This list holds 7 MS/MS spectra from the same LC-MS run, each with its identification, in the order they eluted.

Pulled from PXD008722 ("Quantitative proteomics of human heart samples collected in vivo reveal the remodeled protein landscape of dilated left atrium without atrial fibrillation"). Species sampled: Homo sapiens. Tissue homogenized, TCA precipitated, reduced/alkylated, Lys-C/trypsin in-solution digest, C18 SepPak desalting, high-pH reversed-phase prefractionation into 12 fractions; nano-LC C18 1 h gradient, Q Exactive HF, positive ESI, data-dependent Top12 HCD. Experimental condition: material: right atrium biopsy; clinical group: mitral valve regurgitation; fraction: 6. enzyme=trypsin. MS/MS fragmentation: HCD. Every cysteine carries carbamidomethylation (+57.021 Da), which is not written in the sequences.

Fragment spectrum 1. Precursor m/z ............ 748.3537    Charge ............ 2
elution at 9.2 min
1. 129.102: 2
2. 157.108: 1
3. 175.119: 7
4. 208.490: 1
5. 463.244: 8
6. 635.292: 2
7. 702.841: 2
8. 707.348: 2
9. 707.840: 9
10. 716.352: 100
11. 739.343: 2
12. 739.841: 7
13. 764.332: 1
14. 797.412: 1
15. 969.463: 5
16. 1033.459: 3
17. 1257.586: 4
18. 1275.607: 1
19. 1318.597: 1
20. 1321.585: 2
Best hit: RM(+15.99)SVIEEGDCKR
How sure: 90%
Close rivals: none
Mods: oxidation on M2; Precursor error: +0.6 ppm
Assignments: parent-CH4SO^2 = 716.352, y3 = 463.244, parent-NH3^2 = 739.841, y1 = 175.119, b9-CH4SO = 969.463, b11-CH4SO = 1257.586, b9 = 1033.459, parent-H2O^2 = 739.343, b11 = 1321.585, y5 = 635.292, y6 = 764.332, y1-H2O = 157.108, b7-CH4SO = 797.412

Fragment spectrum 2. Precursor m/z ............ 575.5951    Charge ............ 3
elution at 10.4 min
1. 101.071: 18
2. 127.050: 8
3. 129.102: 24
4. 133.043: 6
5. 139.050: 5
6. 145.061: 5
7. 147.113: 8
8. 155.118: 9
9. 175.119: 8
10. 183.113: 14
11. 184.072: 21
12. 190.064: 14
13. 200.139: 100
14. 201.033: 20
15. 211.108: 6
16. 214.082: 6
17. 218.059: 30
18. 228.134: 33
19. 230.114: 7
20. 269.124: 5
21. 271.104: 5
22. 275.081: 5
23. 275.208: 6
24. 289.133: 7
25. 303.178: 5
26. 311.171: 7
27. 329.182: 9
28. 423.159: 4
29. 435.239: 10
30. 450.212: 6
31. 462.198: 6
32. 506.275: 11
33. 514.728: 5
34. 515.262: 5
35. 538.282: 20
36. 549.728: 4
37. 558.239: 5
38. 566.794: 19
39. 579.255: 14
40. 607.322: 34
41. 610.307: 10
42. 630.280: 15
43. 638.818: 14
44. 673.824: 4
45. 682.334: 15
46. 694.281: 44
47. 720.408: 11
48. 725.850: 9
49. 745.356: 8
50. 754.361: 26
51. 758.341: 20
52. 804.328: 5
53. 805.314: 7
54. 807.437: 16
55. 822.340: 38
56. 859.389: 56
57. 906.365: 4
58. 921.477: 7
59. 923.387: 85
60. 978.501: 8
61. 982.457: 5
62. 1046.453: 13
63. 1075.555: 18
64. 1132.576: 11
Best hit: GCGSSGSGPGNSITACKK
How sure: 99%
Close rivals: none
Mods: only the fixed ones; Precursor error: +1.0 ppm
Assignments: y5 = 607.322, b2 = 218.059, y16^2 = 754.361, y1-H2O = 129.102, y10^2 = 538.282, y11^2 = 566.794, y10 = 1075.555, y7 = 807.437, y14^2 = 682.334, y13^2 = 638.818, a2 = 190.064, y11 = 1132.576, y4 = 506.275, y6 = 720.408, y12^2 = 610.307, y3 = 435.239, y15^2 = 725.850, y1 = 147.113, y16-H2O^2 = 745.356, y9 = 978.501, y8 = 921.477, y2 = 275.208, imm(C(cam)) = 133.043, int. PGN = 269.124, b3 = 275.081, y14-NH3^2 = 673.824
Probably co-isolated: NLTQDEM(+15.99)QR [z=2] - y1 = 175.119, b2 = 228.134, y2 = 303.178, b3 = 329.182, y3 = 450.212, y4 = 579.255, y5 = 694.281, y6 = 822.340, y7 = 923.387

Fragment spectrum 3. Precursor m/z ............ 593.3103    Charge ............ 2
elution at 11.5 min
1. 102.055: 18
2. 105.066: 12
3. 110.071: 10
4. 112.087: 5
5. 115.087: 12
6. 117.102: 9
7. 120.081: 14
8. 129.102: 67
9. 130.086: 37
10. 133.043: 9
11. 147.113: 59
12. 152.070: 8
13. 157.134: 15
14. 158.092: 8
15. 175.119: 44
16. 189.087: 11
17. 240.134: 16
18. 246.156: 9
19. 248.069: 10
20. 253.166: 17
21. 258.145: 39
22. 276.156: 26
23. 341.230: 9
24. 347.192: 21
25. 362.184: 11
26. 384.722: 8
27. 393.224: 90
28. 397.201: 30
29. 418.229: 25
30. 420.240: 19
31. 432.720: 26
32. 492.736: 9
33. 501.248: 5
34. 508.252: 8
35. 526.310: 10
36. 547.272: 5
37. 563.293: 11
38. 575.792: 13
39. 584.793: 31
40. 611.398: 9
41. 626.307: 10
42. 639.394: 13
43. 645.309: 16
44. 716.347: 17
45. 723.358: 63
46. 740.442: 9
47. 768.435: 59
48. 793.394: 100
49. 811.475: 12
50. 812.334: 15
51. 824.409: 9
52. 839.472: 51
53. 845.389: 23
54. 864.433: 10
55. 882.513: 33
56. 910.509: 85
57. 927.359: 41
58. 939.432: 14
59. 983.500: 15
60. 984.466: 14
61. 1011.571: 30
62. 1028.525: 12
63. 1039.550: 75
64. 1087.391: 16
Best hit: ALREAHDAFR
How sure: 99%
Close rivals: none
Mods: none; Precursor error: +0.8 ppm
Assignments: b7 = 793.394, y3 = 393.224, y1 = 175.119, parent-NH3^2 = 584.793, b7^2 = 397.201, b8^2 = 432.720, y7 = 845.389, imm(E) = 102.055, y6 = 716.347, y5 = 645.309, a2 = 157.134, imm(F) = 120.081, y8-NH3 = 984.466, b8 = 864.433, imm(H) = 110.071, b3 = 341.230, y8-NH3^2 = 492.736, y4 = 508.252, y1-NH3 = 158.092, y8^2 = 501.248, imm(R-NH3) = 112.087

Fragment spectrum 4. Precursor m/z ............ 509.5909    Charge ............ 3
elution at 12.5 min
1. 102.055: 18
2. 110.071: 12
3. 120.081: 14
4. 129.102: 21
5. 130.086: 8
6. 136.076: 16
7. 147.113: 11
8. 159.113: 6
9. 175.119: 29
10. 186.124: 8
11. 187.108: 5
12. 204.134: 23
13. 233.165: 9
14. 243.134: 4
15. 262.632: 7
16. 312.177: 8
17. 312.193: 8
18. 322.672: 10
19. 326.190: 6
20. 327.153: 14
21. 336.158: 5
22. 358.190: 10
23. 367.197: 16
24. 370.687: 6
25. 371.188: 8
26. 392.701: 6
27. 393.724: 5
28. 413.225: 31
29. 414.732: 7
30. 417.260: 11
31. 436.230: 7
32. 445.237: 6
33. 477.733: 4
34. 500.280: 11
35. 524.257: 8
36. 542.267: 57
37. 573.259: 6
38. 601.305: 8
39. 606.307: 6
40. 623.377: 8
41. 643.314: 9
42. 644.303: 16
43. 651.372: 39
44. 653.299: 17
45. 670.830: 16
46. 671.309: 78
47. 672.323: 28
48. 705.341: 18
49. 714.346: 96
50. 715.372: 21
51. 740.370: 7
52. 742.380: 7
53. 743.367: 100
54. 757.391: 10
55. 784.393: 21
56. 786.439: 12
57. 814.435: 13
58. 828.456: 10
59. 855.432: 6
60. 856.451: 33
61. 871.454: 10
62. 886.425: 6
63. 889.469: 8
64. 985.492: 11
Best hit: VSEREAALEETHR
How sure: 99%
Close rivals: none
Mods: none; Precursor error: +1.6 ppm
Assignments: b7 = 743.367, y12^2 = 714.346, y5 = 671.309, y4 = 542.267, b8 = 856.451, y3 = 413.225, y1 = 175.119, b6 = 672.323, y6 = 784.393, a7 = 715.372, y12-H2O^2 = 705.341, imm(E) = 102.055, y5-H2O = 653.299, y11^2 = 670.830, y5-H2O^2 = 327.153, imm(H) = 110.071, b9 = 985.492, a8 = 828.456, y2 = 312.177, y4-H2O = 524.257, y4-H2O^2 = 262.632, y6^2 = 392.701, y7 = 855.432, a2 = 159.113, y10^2 = 606.307, b2 = 187.108, y5^2 = 336.158, int. LE = 243.134

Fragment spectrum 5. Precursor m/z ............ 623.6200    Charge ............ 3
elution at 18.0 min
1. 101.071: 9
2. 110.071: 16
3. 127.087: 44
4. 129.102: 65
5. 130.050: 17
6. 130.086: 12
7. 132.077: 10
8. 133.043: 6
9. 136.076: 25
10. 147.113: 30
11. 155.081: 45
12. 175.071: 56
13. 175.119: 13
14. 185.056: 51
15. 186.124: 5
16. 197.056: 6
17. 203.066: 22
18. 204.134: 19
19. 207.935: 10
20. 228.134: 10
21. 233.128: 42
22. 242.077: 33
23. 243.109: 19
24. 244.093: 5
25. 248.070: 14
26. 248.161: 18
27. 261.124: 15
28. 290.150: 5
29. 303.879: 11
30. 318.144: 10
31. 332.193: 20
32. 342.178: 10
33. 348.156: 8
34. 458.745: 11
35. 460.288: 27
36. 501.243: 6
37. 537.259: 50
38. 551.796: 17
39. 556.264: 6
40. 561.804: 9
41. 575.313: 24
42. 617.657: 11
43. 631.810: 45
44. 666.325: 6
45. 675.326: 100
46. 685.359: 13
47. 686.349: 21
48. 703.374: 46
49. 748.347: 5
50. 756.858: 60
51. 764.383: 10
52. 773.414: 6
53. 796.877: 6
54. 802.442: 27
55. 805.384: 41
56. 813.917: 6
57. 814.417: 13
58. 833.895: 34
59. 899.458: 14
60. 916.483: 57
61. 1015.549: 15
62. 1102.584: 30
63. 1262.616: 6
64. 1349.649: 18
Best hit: DSGPYSCSVNVQDKQGK
How sure: 99%
Close rivals: none
Mods: only the fixed ones; Precursor error: +0.6 ppm
Assignments: y12^2 = 675.326, y1-H2O = 129.102, y13^2 = 756.858, y8 = 916.483, a2 = 175.071, b2-H2O = 185.056, y14^3 = 537.259, y6 = 703.374, y11^2 = 631.810, int. GP = 155.081, int. GP-CO = 127.087, int. PY-CO = 233.128, y14^2 = 805.384, y15^2 = 833.895, b3-H2O = 242.077, y10 = 1102.584, y1 = 147.113, y4 = 460.288, y7 = 802.442, imm(Y) = 136.076, y5 = 575.313, b2 = 203.066, y6-NH3 = 686.349, y3 = 332.193, y2 = 204.134, y12 = 1349.649, y10^2 = 551.796, y9 = 1015.549, int. PY = 261.124, y8-NH3 = 899.458, int. SC = 248.070, y6-H2O = 685.359, y1-NH3 = 130.086, y8^2 = 458.745, int. VQ = 228.134, int. GPY = 318.144, int. NVQ = 342.178, imm(Q) = 101.071, int. PYS = 348.156, y11 = 1262.616, y14-NH3^2 = 796.877, imm(C(cam)) = 133.043, y12-H2O^2 = 666.325, y15^3 = 556.264, y2-H2O = 186.124, int. QD = 244.093, y13-NH3^2 = 748.347

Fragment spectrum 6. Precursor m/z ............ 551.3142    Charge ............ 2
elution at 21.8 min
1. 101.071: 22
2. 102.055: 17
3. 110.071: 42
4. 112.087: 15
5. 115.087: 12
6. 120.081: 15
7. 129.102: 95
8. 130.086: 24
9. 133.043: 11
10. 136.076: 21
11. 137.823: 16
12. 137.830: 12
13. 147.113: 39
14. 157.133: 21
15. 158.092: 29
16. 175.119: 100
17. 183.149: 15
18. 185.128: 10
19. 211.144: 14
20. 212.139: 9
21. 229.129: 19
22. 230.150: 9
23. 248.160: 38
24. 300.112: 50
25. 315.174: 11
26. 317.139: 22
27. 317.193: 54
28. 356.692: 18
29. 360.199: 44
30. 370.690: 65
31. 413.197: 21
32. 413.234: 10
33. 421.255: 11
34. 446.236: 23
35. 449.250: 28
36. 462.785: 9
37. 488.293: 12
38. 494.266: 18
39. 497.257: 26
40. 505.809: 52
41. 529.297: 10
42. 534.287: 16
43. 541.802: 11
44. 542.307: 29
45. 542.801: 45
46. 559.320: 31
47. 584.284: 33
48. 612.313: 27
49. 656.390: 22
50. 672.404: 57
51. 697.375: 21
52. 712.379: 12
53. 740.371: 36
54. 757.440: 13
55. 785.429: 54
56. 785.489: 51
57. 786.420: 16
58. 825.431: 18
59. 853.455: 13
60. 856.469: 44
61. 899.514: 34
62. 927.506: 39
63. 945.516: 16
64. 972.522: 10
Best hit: CRILLEAAR
How sure: 99%
Close rivals: none
Mods: only the fixed ones; Precursor error: +1.3 ppm
Assignments: y1 = 175.119, y6 = 672.404, b6 = 785.429, y3 = 317.193, y7 = 785.489, b2-NH3 = 300.112, parent-NH3^2 = 542.801, b7 = 856.469, b8 = 927.506, a8 = 899.514, y5 = 559.320, y1-NH3 = 158.092, parent-H2O^2 = 542.307, y4 = 446.236, b5 = 656.390, b2 = 317.139, b3-NH3 = 413.197, y2-NH3 = 229.129, imm(E) = 102.055, imm(R-NH3) = 112.087, a6 = 757.440, a1 = 133.043, y8-NH3^2 = 462.785

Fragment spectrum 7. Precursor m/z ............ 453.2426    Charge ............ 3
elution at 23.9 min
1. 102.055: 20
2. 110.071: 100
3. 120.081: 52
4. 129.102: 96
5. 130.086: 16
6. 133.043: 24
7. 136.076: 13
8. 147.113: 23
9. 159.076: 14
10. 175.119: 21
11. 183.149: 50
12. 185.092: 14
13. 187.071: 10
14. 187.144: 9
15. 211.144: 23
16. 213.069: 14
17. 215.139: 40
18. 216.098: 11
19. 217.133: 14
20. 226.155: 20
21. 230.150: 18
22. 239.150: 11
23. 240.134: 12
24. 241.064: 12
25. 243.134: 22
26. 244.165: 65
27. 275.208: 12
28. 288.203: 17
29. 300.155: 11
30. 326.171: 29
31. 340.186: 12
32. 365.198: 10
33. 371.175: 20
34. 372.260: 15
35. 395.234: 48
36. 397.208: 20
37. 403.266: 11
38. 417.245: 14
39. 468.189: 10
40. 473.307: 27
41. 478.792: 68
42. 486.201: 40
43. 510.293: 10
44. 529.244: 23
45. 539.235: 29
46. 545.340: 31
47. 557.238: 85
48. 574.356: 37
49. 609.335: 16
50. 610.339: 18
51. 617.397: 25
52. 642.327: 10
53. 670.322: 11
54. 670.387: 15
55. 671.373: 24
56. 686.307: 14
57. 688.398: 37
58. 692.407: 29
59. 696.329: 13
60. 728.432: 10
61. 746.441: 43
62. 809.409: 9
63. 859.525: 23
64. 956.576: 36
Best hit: CPLDALNTTKPK
How sure: 99%
Close rivals: none
Mods: only the fixed ones; Precursor error: -0.9 ppm
Assignments: y1-H2O = 129.102, b5 = 557.238, y2 = 244.165, b4 = 486.201, y5 = 574.356, y6 = 688.398, int. PLD = 326.171, y4 = 473.307, y6-NH3 = 671.373, a1 = 133.043, y1 = 147.113, a5 = 529.244, b3 = 371.175, int. PLDA = 397.208, y2-H2O = 226.155, y1-NH3 = 130.086, y3 = 372.260, y6-H2O = 670.387, b6 = 670.322, b4-H2O = 468.189, a6 = 642.327, int. PLDAL = 510.293
Probably co-isolated: IEGTPLETIQKK [z=3] - b2 = 243.134, y2 = 275.208, b3 = 300.155, y3 = 403.266, y5 = 617.397, y6 = 746.441, y7 = 859.525, y8 = 956.576